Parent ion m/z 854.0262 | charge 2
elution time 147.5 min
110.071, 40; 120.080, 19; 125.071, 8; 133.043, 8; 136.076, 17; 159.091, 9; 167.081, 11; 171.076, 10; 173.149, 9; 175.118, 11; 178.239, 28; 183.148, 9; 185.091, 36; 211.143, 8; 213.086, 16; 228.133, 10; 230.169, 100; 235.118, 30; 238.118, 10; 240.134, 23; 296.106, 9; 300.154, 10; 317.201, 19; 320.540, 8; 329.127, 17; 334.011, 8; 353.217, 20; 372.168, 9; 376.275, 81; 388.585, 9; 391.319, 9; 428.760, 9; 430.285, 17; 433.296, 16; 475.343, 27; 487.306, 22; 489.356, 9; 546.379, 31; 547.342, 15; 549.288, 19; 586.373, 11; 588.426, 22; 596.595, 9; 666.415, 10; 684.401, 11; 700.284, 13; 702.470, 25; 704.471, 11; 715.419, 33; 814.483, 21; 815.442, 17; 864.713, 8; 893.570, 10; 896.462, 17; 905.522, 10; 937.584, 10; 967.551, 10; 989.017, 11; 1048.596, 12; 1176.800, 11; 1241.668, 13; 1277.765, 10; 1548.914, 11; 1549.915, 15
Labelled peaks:
  376.275 y1 +K[+229.1629]
  489.356 y2 +I
  546.379 y3 +G
  893.570 y6 +FSL
  1277.765 y10
  317.201 b1 +[+229.1629]-S
  430.285 b2 +I
  487.306 b3 +G
  586.373 b4 +V
  715.419 b5 +E
  814.483 b6 +V
  1048.596 b8 +FS
  120.080 F immonium
  230.169 tag ion
First choice: [+229.1629]-SIGVEVFSLGIK[+229.1629]
Probability: 99%
Competing matches: -
Modified residues: a TMT 6/10/11-plex tag on the N-terminus and a TMT 6/10/11-plex tag on K12
Mass error: -0.3 ppm
Explained intensity: 36%
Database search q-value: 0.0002
Protein match: Collagen type XII alpha 1 chain (COL12A1, A0ABI7XGY5)
Protein's organism: Felis catus
Precursor neutral mass: 1706.038 Da
Residues whose order the peaks leave open: F7-S8

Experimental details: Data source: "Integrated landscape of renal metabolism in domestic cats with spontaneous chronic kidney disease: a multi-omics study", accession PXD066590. The sample is from Felis catus. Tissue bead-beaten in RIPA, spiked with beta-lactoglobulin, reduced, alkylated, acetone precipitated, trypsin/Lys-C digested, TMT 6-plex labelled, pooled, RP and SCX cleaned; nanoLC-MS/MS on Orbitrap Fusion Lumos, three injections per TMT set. Recorded for this sample: material: kidney cortex. Proteolytic enzyme: trypsin. The instrument in this experiment was Orbitrap Fusion Lumos.